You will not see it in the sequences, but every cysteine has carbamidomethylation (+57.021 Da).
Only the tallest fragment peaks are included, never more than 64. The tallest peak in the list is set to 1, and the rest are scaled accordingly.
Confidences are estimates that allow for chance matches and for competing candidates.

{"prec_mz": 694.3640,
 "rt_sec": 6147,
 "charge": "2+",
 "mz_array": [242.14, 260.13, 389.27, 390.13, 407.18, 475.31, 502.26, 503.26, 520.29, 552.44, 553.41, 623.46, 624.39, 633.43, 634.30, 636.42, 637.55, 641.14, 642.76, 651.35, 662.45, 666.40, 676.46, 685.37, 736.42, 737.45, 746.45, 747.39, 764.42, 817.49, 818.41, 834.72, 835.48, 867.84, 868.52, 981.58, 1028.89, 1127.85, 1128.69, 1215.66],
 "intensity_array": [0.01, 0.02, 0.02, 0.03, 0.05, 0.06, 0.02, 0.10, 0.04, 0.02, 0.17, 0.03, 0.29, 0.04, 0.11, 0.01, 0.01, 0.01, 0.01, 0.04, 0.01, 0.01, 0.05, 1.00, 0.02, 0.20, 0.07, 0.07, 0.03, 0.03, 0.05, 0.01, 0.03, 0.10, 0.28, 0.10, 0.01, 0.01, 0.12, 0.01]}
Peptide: QMFIMLAPTAEK[+8.0142]
P(correct): 99%
Modifications: a heavy SILAC label on K12 | Elemental formula: C56[13C]6H102N12[15N]2O17S2 | Theoretical neutral mass: 1386.7131 Da | Precursor mass error: +0.3 ppm | Bonds covered: 6 of 11 | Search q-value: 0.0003 | Neutral mass: 1386.713 Da | Order taken from the database: Q1-M2, P8-K12
Peak assignments:
y5: 553.41
y6 +A: 624.39
y7 +L: 737.45
y8 +M: 868.52
y9 +I: 981.58
y10 +F: 1128.69
b2 +QM: 260.13
b3 +F: 407.18
b4 +I: 520.29
b5 +M: 651.35
b6 +L: 764.42
b7 +A: 835.48
b2-H2O: 242.14
b3-NH3: 390.13
b4-H2O: 502.26
b4-NH3: 503.26
b5-H2O: 633.43
b5-NH3: 634.30
b6-H2O: 746.45
b7-H2O: 817.49
b7-NH3: 818.41
b11-H2O: 1215.66
a5: 623.46
a6: 736.42
precursor-H2O++: 685.37

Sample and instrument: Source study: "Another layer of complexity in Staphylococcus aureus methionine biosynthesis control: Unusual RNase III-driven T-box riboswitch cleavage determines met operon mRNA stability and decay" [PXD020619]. Sample origin: Staphylococcus aureus subsp. aureus str. Newman. Proteolytic enzyme: trypsin. How were the ions fragmented? By CID. Fragments were measured at unit resolution, so match them within 0.5 m/z.